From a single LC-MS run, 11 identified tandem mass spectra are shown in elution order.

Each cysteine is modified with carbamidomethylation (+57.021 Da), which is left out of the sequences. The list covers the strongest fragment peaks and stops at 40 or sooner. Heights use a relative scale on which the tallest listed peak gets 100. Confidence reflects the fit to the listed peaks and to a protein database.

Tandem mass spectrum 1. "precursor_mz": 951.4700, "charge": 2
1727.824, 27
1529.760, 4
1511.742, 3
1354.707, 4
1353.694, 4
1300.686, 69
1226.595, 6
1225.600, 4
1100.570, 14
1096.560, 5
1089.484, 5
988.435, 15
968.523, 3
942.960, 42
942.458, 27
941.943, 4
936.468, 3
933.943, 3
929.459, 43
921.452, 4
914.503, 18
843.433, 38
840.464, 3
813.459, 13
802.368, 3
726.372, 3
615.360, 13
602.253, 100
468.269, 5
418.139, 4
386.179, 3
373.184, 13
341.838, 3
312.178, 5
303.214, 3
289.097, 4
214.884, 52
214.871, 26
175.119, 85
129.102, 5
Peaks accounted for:
175.119: y1 +R
303.214: y2 +K
615.360: y6
813.459: y8 +PT
914.503: y9 +T
1100.570: y11 +GE
1300.686: y13 +SI
1529.760: y16 +GGD
843.433: y17²⁺ +R
373.184: b3 +TDR
602.253: b6 +GGD
802.368: b8 +SI
988.435: b10 +GE
1089.484: b11 +T
1727.824: b18
1511.742: y16-H2O
942.458: precursor-H2O²⁺
942.960: precursor-NH3²⁺
386.179: int(DRGG)
Matches:
* TDRGGDSIGETPTPGASKR 99%
Calculated monoisotopic mass: 1900.9239 Da
Mass error: +0.8 ppm
Order not shown by the fragments: T1-D2, G4-D6, S7-I8, G9-E10, P12-T13, P14-S17

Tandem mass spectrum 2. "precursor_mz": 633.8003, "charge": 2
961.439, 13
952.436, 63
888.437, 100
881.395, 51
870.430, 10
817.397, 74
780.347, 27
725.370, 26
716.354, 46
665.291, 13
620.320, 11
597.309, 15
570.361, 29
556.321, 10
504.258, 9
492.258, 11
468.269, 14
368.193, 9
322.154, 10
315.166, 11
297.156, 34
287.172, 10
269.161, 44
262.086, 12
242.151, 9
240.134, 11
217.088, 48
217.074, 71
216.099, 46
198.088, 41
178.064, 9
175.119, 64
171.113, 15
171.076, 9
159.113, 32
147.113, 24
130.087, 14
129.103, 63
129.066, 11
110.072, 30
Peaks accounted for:
175.119: y1 +R
322.154: y2 +M[Oxidation]
492.258: y4 +AV
620.320: y5 +Q
780.347: y6 +C
881.395: y7 +T
952.436: y8 +A
129.066: b2 +AG
216.099: b3 +S
315.166: b4 +V
556.321: y5-CH4SO
716.354: y6-CH4SO
817.397: y7-CH4SO
888.437: y8-CH4SO
198.088: b3-H2O
297.156: b4-H2O
368.193: b5-H2O
287.172: a4
Matches:
* AGSVATCQAVM[Oxidation]R 99%
Calculated monoisotopic mass: 1265.5856 Da
Mass error: +0.3 ppm
Order not shown by the fragments: A1-G2, A9-V10

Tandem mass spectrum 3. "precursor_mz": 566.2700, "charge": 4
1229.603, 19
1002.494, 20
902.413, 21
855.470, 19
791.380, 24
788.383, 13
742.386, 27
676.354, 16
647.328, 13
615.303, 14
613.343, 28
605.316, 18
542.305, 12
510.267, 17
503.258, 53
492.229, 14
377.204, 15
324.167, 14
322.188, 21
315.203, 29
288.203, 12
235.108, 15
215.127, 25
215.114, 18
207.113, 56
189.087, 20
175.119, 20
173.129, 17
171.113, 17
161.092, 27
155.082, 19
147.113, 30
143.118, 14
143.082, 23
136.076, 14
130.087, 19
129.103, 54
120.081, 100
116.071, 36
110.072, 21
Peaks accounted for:
147.113: y1 +K
315.203: y3 +PA
788.383: y7
1229.603: y11
615.303: y11²⁺
189.087: b2 +ST
129.103: y1-H2O
130.087: y1-NH3
161.092: a2
120.081: Imm-F
Matches:
* STFSFSM[Oxidation]TKPSEKESEQPAK 90%
Calculated monoisotopic mass: 2261.0522 Da
Mass error: -0.6 ppm
Order not shown by the fragments: S1-T2, F3-K9, P10-K13, E14-Q17, P18-A19

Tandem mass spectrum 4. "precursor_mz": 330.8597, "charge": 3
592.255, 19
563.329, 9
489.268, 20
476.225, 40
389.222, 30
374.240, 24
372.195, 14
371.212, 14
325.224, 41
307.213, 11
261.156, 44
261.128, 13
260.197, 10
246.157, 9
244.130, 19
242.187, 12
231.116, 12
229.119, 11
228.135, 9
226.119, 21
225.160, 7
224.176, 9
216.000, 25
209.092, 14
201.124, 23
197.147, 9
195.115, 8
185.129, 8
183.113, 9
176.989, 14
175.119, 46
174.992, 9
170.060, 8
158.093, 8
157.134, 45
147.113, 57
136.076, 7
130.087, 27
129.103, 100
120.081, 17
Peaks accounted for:
147.113: y1 +K
261.156: y2 +N
374.240: y3 +L
489.268: y4 +D
242.187: b2 +KL
389.222: b3 +M[Oxidation]
195.115: b3²⁺
129.103: y1-H2O
130.087: y1-NH3
244.130: y2-NH3
224.176: b2-H2O
225.160: b2-NH3
325.224: b3-CH4SO
371.212: b3-H2O
372.195: b3-NH3
Matches:
* KLM[Oxidation]LDLNK 99%
Calculated monoisotopic mass: 989.5580 Da
Mass error: -0.7 ppm
Order not shown by the fragments: K1-L2

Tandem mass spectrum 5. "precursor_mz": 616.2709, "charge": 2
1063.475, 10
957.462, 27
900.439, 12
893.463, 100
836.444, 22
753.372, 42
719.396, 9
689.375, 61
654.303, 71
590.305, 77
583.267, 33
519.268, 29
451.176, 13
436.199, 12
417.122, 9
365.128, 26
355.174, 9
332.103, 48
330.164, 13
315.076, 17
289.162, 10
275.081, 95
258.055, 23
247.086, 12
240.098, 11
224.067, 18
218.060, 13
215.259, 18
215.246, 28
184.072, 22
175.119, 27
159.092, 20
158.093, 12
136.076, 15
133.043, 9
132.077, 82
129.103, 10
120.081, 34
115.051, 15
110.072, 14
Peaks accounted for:
175.119: y1 +R
289.162: y2 +N
436.199: y3 +M[Oxidation]
583.267: y4 +F
654.303: y5 +A
753.372: y6 +V
900.439: y7 +F
957.462: y8 +G
275.081: b2 +NC
332.103: b3 +G
158.093: y1-NH3
519.268: y4-CH4SO
590.305: y5-CH4SO
689.375: y6-CH4SO
836.444: y7-CH4SO
893.463: y8-CH4SO
258.055: b2-NH3
315.076: b3-NH3
247.086: a2
218.060: int(CG)
365.128: int(CGF)
120.081: Imm-F
133.043: Imm-C(cam)
Matches:
* NCGFVAFM[Oxidation]NR 99%
Calculated monoisotopic mass: 1230.5274 Da
Mass error: -0.1 ppm
Order not shown by the fragments: N1-C2

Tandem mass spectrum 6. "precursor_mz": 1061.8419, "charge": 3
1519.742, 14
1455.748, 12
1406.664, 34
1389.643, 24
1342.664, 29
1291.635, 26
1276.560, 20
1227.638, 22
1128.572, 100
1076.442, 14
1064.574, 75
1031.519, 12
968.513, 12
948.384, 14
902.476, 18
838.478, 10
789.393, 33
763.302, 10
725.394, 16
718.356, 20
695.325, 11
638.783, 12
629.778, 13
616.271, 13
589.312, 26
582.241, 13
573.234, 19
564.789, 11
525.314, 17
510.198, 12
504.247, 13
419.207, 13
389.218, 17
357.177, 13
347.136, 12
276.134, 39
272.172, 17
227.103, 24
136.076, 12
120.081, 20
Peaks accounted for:
272.172: y2 +PR
419.207: y3 +M[Oxidation]
589.312: y5 +GI
718.356: y6 +E
789.393: y7 +A
902.476: y8 +I
1031.519: y9 +E
1128.572: y10 +P
564.789: y10²⁺
1291.635: y11 +Y
1406.664: y12 +D
1519.742: y13 +I
616.271: b5
763.302: b6 +M[Oxidation]
948.384: b8 +GQ
1076.442: b9 +Q
582.241: b10²⁺ +S
1276.560: b11 +L
638.783: b11²⁺
1389.643: b12 +L
695.325: b12²⁺
525.314: y5-CH4SO
725.394: y7-CH4SO
838.478: y8-CH4SO
1064.574: y10-CH4SO
1227.638: y11-CH4SO
1342.664: y12-CH4SO
1455.748: y13-CH4SO
573.234: b10-H2O²⁺
629.778: b11-H2O²⁺
227.103: int(PE)
276.134: int(FQ)
357.177: int(QID)
389.218: int(LFQ)
504.247: int(FQID)
120.081: Imm-F
136.076: Imm-Y
Matches:
* QRDSEM[Oxidation]GQQSLLFQIDYPEIAEGIM[Oxidation]PR 98%
Calculated monoisotopic mass: 3182.5012 Da
Mass error: +0.8 ppm
Order not shown by the fragments: Q1-E5, G7-Q8, F13-Q14, G23-I24, P26-R27

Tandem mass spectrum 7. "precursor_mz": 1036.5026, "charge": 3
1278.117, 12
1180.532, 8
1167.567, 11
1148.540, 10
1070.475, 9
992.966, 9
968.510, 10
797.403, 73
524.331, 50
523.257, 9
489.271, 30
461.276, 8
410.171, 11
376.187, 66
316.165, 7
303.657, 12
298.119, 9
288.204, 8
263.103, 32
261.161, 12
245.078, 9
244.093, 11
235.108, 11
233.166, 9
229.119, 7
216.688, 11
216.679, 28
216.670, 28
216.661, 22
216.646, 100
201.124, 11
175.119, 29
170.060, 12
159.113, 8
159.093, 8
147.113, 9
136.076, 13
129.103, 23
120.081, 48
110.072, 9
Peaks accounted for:
175.119: y1 +R
288.204: y2 +L
524.331: y4 +HV
968.510: y8
797.403: y13²⁺
263.103: b2 +FD
376.187: b3 +L
489.271: b4 +L
235.108: a2
461.276: a4
201.124: int(IS)
229.119: int(DL)
233.166: int(LF-CO)
244.093: int(DQ)
261.161: int(LF)
110.072: Imm-H
120.081: Imm-F
Matches:
* FDLLFIM[Oxidation]LDQM[Oxidation]DPEQDREISDHVLR 90%
Calculated monoisotopic mass: 3106.4740 Da
Mass error: +3.9 ppm
Order not shown by the fragments: F1-D2, F5-D12, P13-R17, E18-D21, H22-V23

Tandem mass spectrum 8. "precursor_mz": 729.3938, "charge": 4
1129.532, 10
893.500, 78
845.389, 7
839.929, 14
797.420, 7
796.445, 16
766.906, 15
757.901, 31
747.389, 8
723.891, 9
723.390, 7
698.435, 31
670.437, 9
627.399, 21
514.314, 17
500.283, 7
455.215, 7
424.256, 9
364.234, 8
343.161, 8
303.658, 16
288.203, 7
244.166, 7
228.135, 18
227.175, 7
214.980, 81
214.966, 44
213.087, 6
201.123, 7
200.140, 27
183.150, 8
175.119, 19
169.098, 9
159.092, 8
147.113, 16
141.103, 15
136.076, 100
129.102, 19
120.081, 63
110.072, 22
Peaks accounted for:
147.113: y1 +K
796.445: y7
893.500: y8 +P
227.175: b2 +LL
364.234: b3 +H
723.390: b13²⁺
766.906: b14²⁺ +S
129.102: y1-H2O
757.901: b14-H2O²⁺
141.103: int(PA-CO)
169.098: int(PA)
424.256: int(PAAAL)
110.072: Imm-H
120.081: Imm-F
136.076: Imm-Y
159.092: Imm-W
723.891: b13²⁺ isotope
Matches:
* LLHWGSHPTAFVVSYAAALPAAALWHK 90%
Calculated monoisotopic mass: 2913.5442 Da
Mass error: +0.6 ppm
Order not shown by the fragments: W4-V13, Y15-L19, A21-H26
Another precursor seems to contribute: NLDVGANIFIGNLDPEIDEK, 3+, precursor 729.37. Ions: b2 228.135, b3 343.161, b8 797.420, y7 845.389, y10 1129.532

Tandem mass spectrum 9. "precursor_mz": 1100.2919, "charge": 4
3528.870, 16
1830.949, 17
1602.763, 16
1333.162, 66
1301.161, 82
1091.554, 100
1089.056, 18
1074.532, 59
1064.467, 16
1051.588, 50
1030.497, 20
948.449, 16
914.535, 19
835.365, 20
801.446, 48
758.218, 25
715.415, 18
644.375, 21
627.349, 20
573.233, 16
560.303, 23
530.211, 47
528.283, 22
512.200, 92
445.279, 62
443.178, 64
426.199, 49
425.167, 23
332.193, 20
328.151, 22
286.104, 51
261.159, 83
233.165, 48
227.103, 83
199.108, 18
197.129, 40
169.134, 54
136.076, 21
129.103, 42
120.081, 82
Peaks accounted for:
332.193: y3 +ANK
445.279: y4 +L
560.303: y5 +D
801.446: y7 +LQ
914.535: y8 +L
1051.588: y9 +H
1830.949: y15
1333.162: y22²⁺
261.159: b2 +FL
644.375: b6
715.415: b7 +A
1091.554: b10 +DFN
129.103: y1-H2O
1301.161: y22-CH4SO²⁺
528.283: b5-NH3
627.349: b6-NH3
1074.532: b10-NH3
1602.763: b15-H2O
233.165: a2
169.134: int(PV-CO)
197.129: int(PV)
199.108: int(PE-CO)
227.103: int(PE)
328.151: int(PET)
426.199: int(PVND)
443.178: int(PETD)
530.211: int(PETDS)
573.233: int(PVNDM[Oxidation])
120.081: Imm-F
136.076: Imm-Y
Matches:
* FLLGNVADFNPETDSIPVNDM[Oxidation]YVIDQYM[Oxidation]LHLLQDLANK 90%
Calculated monoisotopic mass: 4397.1236 Da
Mass error: +3.4 ppm
Order not shown by the fragments: F1-L2, L3-V6, D8-N10, P11-I16, P17-V23, I24-L29, L32-Q33, A36-K38

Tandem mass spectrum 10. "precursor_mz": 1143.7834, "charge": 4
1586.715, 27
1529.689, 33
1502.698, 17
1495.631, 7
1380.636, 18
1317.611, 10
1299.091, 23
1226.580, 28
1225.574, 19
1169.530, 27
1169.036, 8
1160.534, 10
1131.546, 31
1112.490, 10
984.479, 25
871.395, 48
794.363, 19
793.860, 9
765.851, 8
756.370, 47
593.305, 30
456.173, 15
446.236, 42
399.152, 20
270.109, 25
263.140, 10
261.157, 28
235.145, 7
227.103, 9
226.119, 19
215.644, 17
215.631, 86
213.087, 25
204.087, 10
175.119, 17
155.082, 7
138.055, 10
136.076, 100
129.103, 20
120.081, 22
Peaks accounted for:
261.157: y2 +NK
446.236: y4 +GQ
593.305: y5 +F
756.370: y6 +Y
871.395: y7 +D
984.479: y8 +L
1131.546: y9 +F
1317.611: y11 +GE
1529.689: y13 +PD
1586.715: y14 +G
793.860: y14²⁺
263.140: b2 +VY
1495.631: b13
1112.490: b19²⁺
1169.036: b20²⁺ +I
1225.574: b21²⁺ +I
1299.091: b22²⁺ +M[Oxidation]
1380.636: b23²⁺ +Y
129.103: y1-H2O
235.145: a2
155.082: int(PG)
213.087: int(PD)
270.109: int(GPD)
399.152: int(PDGE)
120.081: Imm-F
136.076: Imm-Y
Matches:
* VYYSPGPKDEDEDYIVDHTIIM[Oxidation]YLIGPDGEFLDYFGQNK 90%
Calculated monoisotopic mass: 4571.1043 Da
Mass error: +0.0 ppm
Order not shown by the fragments: V1-Y2, Y3-D13, Y14-T19, P27-D28, G29-E30, G36-Q37, N38-K39

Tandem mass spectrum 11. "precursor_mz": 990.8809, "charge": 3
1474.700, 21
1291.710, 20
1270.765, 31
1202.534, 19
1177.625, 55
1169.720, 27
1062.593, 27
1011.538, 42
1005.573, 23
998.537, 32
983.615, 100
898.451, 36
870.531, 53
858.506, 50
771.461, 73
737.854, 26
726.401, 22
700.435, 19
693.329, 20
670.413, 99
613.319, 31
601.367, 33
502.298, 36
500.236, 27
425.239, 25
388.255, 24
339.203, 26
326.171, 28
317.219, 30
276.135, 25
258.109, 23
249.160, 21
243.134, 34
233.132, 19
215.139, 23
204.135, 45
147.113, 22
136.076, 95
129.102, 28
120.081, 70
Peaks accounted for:
147.113: y1 +K
670.413: y6
771.461: y7 +T
870.531: y8 +V
983.615: y9 +I
1169.720: y11 +SV
1270.765: y12 +T
998.537: b9
1474.700: b14
129.102: y1-H2O
326.171: int(PLD)
339.203: int(PLQ)
425.239: int(PLDV)
Matches:
* VTPLQQM[Oxidation]LASCTGAILTSVIVTPLDVVK 90%
Calculated monoisotopic mass: 2969.6181 Da
Mass error: +0.9 ppm
Order not shown by the fragments: V1-A9, S10-A14, S18-V19, P23-V27

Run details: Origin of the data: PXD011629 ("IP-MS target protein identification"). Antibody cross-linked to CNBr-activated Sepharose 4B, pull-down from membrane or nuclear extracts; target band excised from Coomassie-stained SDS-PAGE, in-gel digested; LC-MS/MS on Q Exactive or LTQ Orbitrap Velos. The sample: material: SDS-PAGE gel band of immunoprecipitate; treatment: immunoprecipitation with monoclonal antibody; extract: antibody pull-down, in-gel digest. The protein sample was treated with trypsin for digestion. The experiment used HCD for fragmentation.